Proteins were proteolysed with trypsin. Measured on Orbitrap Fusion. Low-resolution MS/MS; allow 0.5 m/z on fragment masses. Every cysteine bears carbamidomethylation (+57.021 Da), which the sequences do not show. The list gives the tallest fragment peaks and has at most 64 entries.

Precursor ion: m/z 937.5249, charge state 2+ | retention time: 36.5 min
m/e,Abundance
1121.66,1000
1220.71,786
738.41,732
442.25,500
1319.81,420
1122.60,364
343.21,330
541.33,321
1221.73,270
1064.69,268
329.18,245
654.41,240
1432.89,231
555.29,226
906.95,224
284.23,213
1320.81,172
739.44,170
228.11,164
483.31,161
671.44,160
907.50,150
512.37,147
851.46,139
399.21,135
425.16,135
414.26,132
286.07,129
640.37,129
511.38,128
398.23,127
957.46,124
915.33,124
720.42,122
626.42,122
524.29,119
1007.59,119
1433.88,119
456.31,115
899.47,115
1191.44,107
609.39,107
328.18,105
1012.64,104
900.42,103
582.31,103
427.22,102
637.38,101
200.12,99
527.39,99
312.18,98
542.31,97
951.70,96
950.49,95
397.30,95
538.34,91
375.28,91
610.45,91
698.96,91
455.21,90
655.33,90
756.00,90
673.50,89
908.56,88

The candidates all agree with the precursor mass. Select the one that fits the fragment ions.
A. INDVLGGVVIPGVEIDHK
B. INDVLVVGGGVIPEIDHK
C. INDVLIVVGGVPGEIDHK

The peptide is INDVLVVGGGVIPEIDHK (B). Matches (b and y ions) = 10 for A, 18 for B and 10 for C.

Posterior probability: 0.99
Fragment assignments: {"200.12": "a2", "228.11": "b2", "284.23": "y2", "343.21": "b3", "399.21": "y3", "414.26": "a4", "425.16": "b4-NH3", "442.25": "b4", "512.37": "y4", "527.39": "a5", "538.34": "b5-NH3", "555.29": "b5", "626.42": "a6", "637.38": "b6-NH3", "654.41": "b6", "655.33": "b6 13C", "720.42": "y6-H2O", "738.41": "y6", "739.44": "y6 13C", "851.46": "y7", "907.50": "b10-NH3", "908.56": "b10-NH3 13C", "950.49": "y8", "1007.59": "y9", "1064.69": "y10", "1121.66": "y11", "1122.60": "y11 13C", "1220.71": "y12", "1221.73": "y12 13C", "1319.81": "y13", "1320.81": "y13 13C", "1432.89": "y14", "1433.88": "y14 13C"}